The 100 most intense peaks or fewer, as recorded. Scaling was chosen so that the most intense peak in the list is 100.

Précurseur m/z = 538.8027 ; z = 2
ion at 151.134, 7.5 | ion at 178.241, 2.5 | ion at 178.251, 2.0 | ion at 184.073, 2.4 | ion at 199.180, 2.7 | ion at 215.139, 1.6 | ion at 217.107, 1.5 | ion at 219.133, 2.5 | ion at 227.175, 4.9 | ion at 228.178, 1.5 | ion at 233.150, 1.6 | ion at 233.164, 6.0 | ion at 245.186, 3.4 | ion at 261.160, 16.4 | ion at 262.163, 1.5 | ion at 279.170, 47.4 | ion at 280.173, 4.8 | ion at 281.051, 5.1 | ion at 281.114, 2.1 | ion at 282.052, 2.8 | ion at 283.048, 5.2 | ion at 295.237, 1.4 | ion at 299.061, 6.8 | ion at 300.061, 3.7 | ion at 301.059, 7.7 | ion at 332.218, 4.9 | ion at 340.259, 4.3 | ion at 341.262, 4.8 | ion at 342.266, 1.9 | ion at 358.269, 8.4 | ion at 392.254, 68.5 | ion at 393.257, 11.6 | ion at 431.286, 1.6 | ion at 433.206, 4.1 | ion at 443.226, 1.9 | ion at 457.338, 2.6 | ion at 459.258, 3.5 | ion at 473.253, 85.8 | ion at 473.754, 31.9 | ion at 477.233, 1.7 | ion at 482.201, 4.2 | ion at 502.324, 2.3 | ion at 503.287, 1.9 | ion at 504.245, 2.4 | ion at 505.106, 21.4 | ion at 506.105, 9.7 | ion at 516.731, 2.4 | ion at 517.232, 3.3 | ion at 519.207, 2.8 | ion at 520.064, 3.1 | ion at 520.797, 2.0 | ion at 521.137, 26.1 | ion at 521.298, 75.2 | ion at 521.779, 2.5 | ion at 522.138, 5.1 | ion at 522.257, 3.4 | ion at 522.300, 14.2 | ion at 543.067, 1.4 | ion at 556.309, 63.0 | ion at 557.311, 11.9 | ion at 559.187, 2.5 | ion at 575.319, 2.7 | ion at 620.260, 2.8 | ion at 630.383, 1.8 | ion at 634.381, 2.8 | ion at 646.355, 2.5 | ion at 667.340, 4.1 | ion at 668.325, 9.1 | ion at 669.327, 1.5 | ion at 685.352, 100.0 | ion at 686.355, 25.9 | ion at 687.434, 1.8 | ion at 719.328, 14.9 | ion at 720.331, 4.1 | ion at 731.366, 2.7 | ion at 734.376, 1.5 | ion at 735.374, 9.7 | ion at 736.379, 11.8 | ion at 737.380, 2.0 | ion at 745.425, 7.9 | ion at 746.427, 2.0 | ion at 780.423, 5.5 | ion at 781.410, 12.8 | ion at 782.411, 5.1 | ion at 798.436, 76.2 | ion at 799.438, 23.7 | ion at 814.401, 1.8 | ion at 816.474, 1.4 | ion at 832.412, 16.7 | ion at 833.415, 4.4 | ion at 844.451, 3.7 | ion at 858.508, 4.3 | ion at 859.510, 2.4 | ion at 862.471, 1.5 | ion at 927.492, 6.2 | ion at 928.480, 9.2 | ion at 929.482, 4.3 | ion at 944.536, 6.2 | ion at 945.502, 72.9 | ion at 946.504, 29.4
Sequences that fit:
1. TLNNLEIFL | high
Theoretical neutral mass: 1075.5914 Da | Precursor mass error: -0.5 ppm | Matched intensity: 61% | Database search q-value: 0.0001 | From protein: DNA mismatch repair protein Msh6 (MSH6, P52701) | Location: 739-747 | Taxon: Homo sapiens | Measured neutral mass: 1075.591 Da | Order not fixed by the main ion series: T1-L2
Labelled peaks: 685.352 b6, 798.436 b7, 521.298 y4, 945.502 b8, 392.254 y3, 556.309 b5, 279.170 y2, 946.504 b8 M+1, 686.355 b6 M+1, 799.438 b7 M+1, 261.160 y2-H2O, 781.410 b7-NH3, 557.311 b5 M+1, 393.257 y3 M+1, 928.480 b8-NH3, 668.325 b6-NH3, 927.492 b8-H2O, 780.423 b7-H2O, 782.411 b7-NH3 M+1, 280.173 y2 M+1, 929.482 b8-NH3 M+1, 667.340 b6-H2O, 844.451 y7-H2O, 634.381 y5, 443.226 b4, 503.287 y4-H2O, 215.139 b2, 862.471 y7, 669.327 b6-NH3 M+1, 262.163 y2-H2O M+1

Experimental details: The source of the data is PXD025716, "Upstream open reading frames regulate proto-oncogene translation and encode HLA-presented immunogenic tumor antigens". The sample is from Homo sapiens. Immunopeptidome study searching for HLA class I ligands derived from upstream open reading frames (uORFs) in malignant and benign tissues to find tumor-associated antigens. This deposit holds only benign CD34-enriched hematopoietic progenitor cells from five donors, each measured in 3 to 5 technical replicate injections. No protease digestion was performed before the peptides were measured. Which fragmentation method? CID.